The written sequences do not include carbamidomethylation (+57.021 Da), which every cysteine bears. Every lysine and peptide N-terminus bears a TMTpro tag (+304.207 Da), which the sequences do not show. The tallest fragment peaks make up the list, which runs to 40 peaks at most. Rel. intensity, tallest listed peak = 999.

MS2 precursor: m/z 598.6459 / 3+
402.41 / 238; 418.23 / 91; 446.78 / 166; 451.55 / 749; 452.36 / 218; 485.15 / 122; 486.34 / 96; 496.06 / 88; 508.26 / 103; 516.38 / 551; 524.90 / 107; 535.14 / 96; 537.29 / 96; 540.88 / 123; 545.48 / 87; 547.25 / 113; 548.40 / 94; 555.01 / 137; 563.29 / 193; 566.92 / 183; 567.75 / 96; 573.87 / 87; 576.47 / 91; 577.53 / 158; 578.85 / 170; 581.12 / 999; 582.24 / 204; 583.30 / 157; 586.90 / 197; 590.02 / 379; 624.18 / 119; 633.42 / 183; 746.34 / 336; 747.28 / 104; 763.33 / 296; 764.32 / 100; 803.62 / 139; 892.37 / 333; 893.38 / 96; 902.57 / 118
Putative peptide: LSQIGVEN[Deamidated]TEENR
Assignment confidence: 85%
Close rivals: LSQIGVENTEEN[Deamidated]R, 10%
Localization is not certain.
Mods: deamidation on N8; Elemental formula: C68[13C]7H125N19[15N]2O29; Theoretical neutral mass: 1792.9128 Da; Mass error: +1.7 ppm; Intensity explained: 54%; Backbone bonds with an ion: 7 of 12; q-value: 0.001; Taxon: Homo sapiens; Precursor neutral mass: 1792.916 Da
Annotated peaks (best match):
402.41 / 238 unassigned; 418.23 / 91 y3+; 446.78 / 166 y7++; 451.55 / 749 b6++; 452.36 / 218 unassigned; 485.15 / 122 unassigned; 486.34 / 96 unassigned; 496.06 / 88 unassigned; 508.26 / 103 unassigned; 516.38 / 551 b7++; 524.90 / 107 y9++; 535.14 / 96 unassigned; 537.29 / 96 unassigned; 540.88 / 123 unassigned; 545.48 / 87 unassigned; 547.25 / 113 y4+; 548.40 / 94 unassigned; 555.01 / 137 unassigned; 563.29 / 193 unassigned; 566.92 / 183 unassigned; 567.75 / 96 unassigned; 573.87 / 87 b8++; 576.47 / 91 unassigned; 577.53 / 158 unassigned; 578.85 / 170 unassigned; 581.12 / 999 y10++; 582.24 / 204 unassigned; 583.30 / 157 unassigned; 586.90 / 197 unassigned; 590.02 / 379 unassigned; 624.18 / 119 unassigned; 633.42 / 183 b3+; 746.34 / 336 b4+ or y6-NH3+; 747.28 / 104 unassigned; 763.33 / 296 y6+; 764.32 / 100 y6+ iso1; 803.62 / 139 unassigned; 892.37 / 333 y7+; 893.38 / 96 y7+ iso1; 902.57 / 118 b6+

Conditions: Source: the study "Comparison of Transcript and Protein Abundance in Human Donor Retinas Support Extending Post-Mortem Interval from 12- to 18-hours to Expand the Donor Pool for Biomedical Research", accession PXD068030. Biological source: Homo sapiens. Recorded for this sample: material: retina (macular punch inferior to fovea); mixed in multiplex: post-mortem interval 12 h and 18 h, 7 donors; fraction: high pH fraction 17% acetonitrile. The protease here was trypsin. Fragmentation: CID; instrument: Orbitrap Eclipse. Low-resolution MS/MS; allow 0.5 m/z on fragment masses.